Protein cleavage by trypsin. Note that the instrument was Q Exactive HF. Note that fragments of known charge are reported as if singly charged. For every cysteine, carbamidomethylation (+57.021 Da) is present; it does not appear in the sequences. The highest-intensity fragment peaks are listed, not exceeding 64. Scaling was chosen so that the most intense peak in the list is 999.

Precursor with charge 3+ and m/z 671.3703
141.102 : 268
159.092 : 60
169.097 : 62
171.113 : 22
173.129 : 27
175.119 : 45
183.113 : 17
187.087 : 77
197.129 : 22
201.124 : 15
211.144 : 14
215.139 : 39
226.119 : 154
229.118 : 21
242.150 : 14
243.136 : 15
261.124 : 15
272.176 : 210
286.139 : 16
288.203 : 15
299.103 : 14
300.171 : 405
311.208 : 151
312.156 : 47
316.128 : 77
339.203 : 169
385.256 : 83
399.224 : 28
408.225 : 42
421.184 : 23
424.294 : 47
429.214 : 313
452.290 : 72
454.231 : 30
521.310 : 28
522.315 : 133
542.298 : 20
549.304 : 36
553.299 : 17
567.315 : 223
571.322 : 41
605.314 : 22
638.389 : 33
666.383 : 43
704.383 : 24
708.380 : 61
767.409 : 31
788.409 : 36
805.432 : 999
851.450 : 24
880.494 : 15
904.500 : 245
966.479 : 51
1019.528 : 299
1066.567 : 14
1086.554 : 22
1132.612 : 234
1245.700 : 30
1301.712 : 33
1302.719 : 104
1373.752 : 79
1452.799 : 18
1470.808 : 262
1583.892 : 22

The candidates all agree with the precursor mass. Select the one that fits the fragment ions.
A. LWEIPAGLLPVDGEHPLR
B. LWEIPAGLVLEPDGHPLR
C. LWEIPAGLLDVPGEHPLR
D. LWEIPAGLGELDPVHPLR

Option C, LWEIPAGLLDVPGEHPLR. The b and y ion matches total 17 for A, 15 for B, 19 for C and 16 for D.

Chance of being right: 99%
Matched peaks: {"PA-CO internal": 141.102, "imm(W)": 159.092, "PA internal": 169.097, "GL internal": 171.113, "y1": 175.119, "VP internal": 197.129, "LD-CO internal": 201.124, "IP internal": 211.144, "EI-CO internal": 215.139, "PAG internal": 226.119, "LD internal": 229.118, "AGL internal": 242.150, "EI internal": 243.136, "a2": 272.176, "y2": 288.203, "b2": 300.171, "DVP internal": 312.156, "WE internal": 316.128, "IPAG internal": 339.203, "y3": 385.256, "GLLD internal": 399.224, "PGEH internal": 421.184, "b3": 429.214, "PAGLL internal": 452.290, "y4": 522.315, "b4": 542.298, "PAGLLD internal": 567.315, "y6": 708.380, "b7": 767.409, "y7-NH3": 788.409, "y7": 805.432, "b8": 880.494, "y8": 904.500, "y9": 1019.528, "y10": 1132.612, "y11": 1245.700, "y12": 1302.719, "y13": 1373.752, "y14-H2O": 1452.799, "y14": 1470.808, "y15": 1583.892}